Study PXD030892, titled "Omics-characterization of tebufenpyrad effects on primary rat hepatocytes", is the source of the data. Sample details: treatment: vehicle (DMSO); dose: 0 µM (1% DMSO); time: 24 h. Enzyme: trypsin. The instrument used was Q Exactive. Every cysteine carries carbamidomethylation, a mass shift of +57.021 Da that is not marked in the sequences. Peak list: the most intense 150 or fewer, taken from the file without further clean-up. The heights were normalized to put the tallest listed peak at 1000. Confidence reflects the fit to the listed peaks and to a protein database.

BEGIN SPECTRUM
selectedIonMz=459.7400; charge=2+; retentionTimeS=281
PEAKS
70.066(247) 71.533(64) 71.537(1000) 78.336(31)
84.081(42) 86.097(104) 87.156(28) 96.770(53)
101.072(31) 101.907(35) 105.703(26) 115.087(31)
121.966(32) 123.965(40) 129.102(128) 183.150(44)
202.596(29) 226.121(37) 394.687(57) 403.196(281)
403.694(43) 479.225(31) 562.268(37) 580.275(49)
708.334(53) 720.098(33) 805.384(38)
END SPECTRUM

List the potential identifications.
- LPQTATCK | very strong

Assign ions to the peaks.
70.07: imm. P, 84.08: imm. K-17, 86.10: imm. L/I, 101.07: imm. Q, 129.10: y1-18, 183.15: a2, 394.69: y7-17(2+), 403.20: y7(2+), 403.69: y7(2+) iso1, 479.23: y4, 562.27: y5-18, 580.28: y5, 708.33: y6, 805.38: y7

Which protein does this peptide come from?
Complement C2 (Q7TP05), residues 961 to 968 (not unique: other genes encoding it, 1).

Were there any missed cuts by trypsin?
Zero missed sites.